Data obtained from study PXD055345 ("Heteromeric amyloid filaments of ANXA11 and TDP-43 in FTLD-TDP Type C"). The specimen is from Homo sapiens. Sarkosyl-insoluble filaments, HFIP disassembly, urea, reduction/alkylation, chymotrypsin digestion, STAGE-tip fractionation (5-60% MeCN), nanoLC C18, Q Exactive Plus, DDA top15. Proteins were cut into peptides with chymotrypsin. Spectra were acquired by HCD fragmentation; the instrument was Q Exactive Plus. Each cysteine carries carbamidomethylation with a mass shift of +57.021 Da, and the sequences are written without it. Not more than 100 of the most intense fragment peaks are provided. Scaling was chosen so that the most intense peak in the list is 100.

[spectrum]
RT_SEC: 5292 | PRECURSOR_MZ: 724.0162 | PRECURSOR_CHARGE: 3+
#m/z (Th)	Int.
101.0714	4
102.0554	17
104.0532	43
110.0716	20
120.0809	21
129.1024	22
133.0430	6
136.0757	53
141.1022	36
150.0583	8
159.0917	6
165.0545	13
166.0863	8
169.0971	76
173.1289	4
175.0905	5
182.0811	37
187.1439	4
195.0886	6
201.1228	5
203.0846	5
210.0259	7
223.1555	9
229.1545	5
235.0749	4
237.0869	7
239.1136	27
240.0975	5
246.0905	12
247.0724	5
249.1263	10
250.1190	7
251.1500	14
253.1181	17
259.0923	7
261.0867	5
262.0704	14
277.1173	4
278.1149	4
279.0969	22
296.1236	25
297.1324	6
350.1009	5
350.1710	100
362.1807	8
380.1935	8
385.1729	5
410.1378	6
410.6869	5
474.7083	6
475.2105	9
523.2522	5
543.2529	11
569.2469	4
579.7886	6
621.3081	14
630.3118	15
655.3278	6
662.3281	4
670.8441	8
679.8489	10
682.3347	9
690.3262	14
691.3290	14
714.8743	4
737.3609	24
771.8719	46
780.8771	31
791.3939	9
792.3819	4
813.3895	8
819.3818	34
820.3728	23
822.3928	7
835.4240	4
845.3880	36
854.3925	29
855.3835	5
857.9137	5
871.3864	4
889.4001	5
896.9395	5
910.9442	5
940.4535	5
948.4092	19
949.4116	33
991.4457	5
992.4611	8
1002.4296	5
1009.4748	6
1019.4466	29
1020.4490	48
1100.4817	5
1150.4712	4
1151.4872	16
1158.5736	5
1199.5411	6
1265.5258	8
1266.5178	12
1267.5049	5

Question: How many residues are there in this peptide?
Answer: The peptide is 19 residues long.

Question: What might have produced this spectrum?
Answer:
* THGCILHPELTVDSM(ox)IPAY - almost certain

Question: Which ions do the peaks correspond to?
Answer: imm(E) 102.0554, imm(M) 104.0532, imm(H) 110.0716, imm(C(cam)) 133.0430, imm(Y) 136.0757, internal-PA-CO 141.1022, internal-PA 169.0971, internal-TV-CO 173.1289, y1+ 182.0811, internal-HG 195.0886, internal-TV 201.1228, internal-SM(ox) 235.0749, b2+ 239.1136, y2+ 253.1181, internal-DSM(ox) 350.1009, y3+ 350.1710, b9++ 523.2522, b5+ 569.2469, b10++ 579.7886, b11-H2O++ 621.3081, b11++ 630.3118, internal-PELTVD 655.3278, b12-H2O++ 670.8441, b12++ 679.8489, b6+ 682.3347, b13++ 737.3609, b14-H2O++ 771.8719, b14++ 780.8771, b15-H2O++ 845.3880, b15++ 854.3925, b16++ 910.9442, b10+ 1158.5736
Further peaks fit a co-eluting peptide: HLEYFEEAMNY (2+, m/z 723.31): b2+ 251.1500, y2+ 296.1236, b3+ 380.1935, b4+ 543.2529, b5+ 690.3262, b7+ 948.4092, b8+ 1019.4466